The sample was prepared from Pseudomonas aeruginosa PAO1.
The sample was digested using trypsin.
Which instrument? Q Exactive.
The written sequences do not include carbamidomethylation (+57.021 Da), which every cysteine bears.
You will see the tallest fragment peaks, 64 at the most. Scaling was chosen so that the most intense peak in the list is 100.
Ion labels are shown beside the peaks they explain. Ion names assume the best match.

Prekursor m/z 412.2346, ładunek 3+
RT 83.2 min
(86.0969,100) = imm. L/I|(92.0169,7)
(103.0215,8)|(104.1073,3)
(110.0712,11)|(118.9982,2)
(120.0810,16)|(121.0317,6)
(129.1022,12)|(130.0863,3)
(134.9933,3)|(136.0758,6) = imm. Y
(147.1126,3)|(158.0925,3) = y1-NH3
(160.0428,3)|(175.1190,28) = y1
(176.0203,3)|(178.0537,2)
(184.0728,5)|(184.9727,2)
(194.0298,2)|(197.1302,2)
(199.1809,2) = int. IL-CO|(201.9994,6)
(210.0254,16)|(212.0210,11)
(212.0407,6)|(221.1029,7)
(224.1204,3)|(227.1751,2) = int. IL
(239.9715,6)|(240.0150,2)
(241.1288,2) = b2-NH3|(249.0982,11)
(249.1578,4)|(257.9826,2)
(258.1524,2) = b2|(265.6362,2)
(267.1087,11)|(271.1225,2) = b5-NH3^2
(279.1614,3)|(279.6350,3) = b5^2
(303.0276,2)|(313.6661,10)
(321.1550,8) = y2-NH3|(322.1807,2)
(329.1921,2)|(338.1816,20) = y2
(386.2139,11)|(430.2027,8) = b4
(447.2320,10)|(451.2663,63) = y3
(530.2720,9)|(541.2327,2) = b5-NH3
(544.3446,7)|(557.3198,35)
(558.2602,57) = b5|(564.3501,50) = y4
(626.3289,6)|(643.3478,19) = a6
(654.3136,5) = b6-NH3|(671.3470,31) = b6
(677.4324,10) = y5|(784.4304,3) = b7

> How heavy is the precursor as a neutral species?
Neutral mass = 3 × (m/z − 1.00728) = 1233.682 Da.

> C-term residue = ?
It is arginine (R).

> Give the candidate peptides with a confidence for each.
TRDGQILLYR
Conf.: 99%
Other contenders: nothing close

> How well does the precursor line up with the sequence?
The calculated value is m/z 412.2349, and the resulting error is -0.8 ppm.

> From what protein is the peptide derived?
Uncharacterized PhzA/B-like protein PA3332 (PA3332, Q9HYR3), residues 107 to 116.